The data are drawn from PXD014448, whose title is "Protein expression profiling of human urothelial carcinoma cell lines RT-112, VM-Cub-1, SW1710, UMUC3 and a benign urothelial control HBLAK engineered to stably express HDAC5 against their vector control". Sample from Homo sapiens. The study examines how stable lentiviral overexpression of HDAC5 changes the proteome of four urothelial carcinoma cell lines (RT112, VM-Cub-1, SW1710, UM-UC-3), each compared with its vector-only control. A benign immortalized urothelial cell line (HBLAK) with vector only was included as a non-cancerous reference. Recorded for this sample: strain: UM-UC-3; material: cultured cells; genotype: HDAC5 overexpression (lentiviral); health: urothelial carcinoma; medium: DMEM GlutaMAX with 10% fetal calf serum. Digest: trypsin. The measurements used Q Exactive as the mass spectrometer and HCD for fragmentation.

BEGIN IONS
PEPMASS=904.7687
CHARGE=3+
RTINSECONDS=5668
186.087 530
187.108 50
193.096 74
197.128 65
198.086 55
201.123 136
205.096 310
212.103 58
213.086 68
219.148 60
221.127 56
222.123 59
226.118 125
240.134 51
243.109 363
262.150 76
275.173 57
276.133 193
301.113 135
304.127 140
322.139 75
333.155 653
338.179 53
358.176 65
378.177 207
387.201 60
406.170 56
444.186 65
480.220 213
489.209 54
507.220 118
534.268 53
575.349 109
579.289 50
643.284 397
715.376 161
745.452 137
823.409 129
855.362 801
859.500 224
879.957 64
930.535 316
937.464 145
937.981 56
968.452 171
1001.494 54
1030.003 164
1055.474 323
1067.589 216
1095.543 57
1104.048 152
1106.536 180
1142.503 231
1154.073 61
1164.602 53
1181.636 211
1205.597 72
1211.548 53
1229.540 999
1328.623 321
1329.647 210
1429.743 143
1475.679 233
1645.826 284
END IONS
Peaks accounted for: 262.150 (y2 +SR), 575.349 (y5 +TLV), 745.452 (y7 +GL), 859.500 (y8 +N), 930.535 (y9 +A), 1067.589 (y10 +H), 1181.636 (y11 +N), 1429.743 (y13 +TF), 715.376 (y13++), 1645.826 (y15 +SE), 823.409 (y15++), 879.957 (y16++ +I), 937.464 (y17++ +D), 1001.494 (y18++ +Q), 1030.003 (y19++ +G), 1154.073 (y21++ +TF), 186.087 (b2 +[Carbamidomethyl]-GA), 243.109 (b3 +G), 406.170 (b4 +Y), 507.220 (b5 +T), 1164.602 (y11-NH3), 489.209 (b5-H2O), 378.177 (a4), 301.113 (internal GQD), 304.127 (internal GYT-H2O), 322.139 (internal GYT), 333.155 (internal FGQ)
Assignment: [Carbamidomethyl]-GAGYTFGQDISETFNHANGLTLVSR
Confidence in the match: 0.75
Measured neutral mass: 2711.284 Da